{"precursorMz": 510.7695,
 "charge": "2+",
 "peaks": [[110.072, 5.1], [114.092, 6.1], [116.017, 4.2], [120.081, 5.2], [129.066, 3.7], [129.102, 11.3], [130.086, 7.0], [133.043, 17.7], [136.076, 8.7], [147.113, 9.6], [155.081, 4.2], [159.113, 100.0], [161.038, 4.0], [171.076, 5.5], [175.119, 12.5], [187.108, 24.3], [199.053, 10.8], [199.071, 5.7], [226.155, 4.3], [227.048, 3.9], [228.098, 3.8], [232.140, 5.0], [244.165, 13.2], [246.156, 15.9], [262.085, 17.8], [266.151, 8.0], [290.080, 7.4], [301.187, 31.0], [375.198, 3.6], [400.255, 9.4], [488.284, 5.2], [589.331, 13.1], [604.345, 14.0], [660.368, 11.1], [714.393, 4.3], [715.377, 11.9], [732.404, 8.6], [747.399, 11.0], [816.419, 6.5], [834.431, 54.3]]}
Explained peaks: 175.119 -> y1 +R, 246.156 -> y2 +A, 375.198 -> y3 +E, 488.284 -> y4 +L, 589.331 -> y5 +T, 660.368 -> y6 +A, 747.399 -> y7 +S, 834.431 -> y8 +S, 187.108 -> b2 +SV, 816.419 -> y8-H2O, 159.113 -> a2
Rank 1: SVSSATLEAR
P(correct): 99%
Calculated monoisotopic mass: 1019.5247 Da | Error: -0.3 ppm | Matched intensity: 51% | Backbone bonds with an ion: 8 of 9 | Neutral mass: 1019.524 Da

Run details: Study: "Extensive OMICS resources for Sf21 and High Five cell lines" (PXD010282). The study covers Spodoptera frugiperda and Trichoplusia ni. The sample: strain: Sf21; material: cells; extract: tryptic peptides, high pH reversed-phase prefractionated; method: MaxQuant Andromeda peak list, HCD FTMS. The sample was digested using trypsin. Peaks come from MaxQuant's processed lists, in which most multiply charged fragments are given as 1+.